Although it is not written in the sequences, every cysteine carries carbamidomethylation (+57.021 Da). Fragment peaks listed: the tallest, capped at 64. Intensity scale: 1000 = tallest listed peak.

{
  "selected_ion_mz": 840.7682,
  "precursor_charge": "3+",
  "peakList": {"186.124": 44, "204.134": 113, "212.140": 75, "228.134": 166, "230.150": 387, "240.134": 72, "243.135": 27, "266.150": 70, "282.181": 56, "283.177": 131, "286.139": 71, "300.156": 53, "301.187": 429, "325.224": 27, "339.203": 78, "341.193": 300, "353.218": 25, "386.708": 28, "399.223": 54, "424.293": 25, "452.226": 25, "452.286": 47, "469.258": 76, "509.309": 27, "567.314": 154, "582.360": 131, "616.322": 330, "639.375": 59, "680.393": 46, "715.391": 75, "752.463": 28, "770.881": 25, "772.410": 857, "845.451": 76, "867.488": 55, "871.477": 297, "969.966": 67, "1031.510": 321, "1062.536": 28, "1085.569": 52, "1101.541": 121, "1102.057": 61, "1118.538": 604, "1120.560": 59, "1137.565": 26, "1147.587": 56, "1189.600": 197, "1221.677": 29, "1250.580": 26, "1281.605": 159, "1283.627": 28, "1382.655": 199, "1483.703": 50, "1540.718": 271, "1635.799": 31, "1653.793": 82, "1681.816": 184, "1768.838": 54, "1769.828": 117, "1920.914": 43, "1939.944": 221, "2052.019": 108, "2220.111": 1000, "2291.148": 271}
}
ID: TKAPAIGIDLGTTYSCVGVFQHGK [confident]
Calculated mass: 2519.2842 Da
Error: -0.6 ppm
Intensity explained: 82%
Bond coverage: 19 of 23
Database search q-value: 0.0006
Source protein: Heat shock protein 70 (NEMVEDRAFT_v1g195315, A7T144)
Protein's organism: Nematostella vectensis
Neutral mass: 2519.283 Da
Order not shown by the fragments: T1-K2, P4-I6, G23-K24
Ion assignments:
186.124	y2-H2O
204.134	y2
212.140	b2-H2O
230.150	b2
240.134	APA internal
282.181	PAI internal
283.177	b3-H2O
286.139	GID internal
301.187	b3
339.203	PAIG internal
341.193	y3
353.218	APAI internal
386.708	y7++
399.223	IGID internal
452.226	y4-NH3
452.286	PAIGI internal
469.258	y4
567.314	PAIGID internal
582.360	b6
616.322	y5
639.375	b7
715.391	y6
752.463	b8
772.410	y7
867.488	b9
871.477	y8
969.966	y18++
1031.510	y9
1101.541	y21-H2O++
1102.057	y21-NH3++
1118.538	y10
1137.565	y22-NH3++
1221.677	b13-H2O
1281.605	y11
1382.655	y12
1483.703	y13
1540.718	y14
1635.799	y15-H2O
1653.793	y15
1768.838	y16
1920.914	y18-H2O
2220.111	y21
2291.148	y22

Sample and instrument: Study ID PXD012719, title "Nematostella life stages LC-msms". Species of origin: Nematostella vectensis. The protein sample was treated with trypsin for digestion. Acquisition was done on Q Exactive. Charge deconvolution was applied to those fragments whose charge was readable.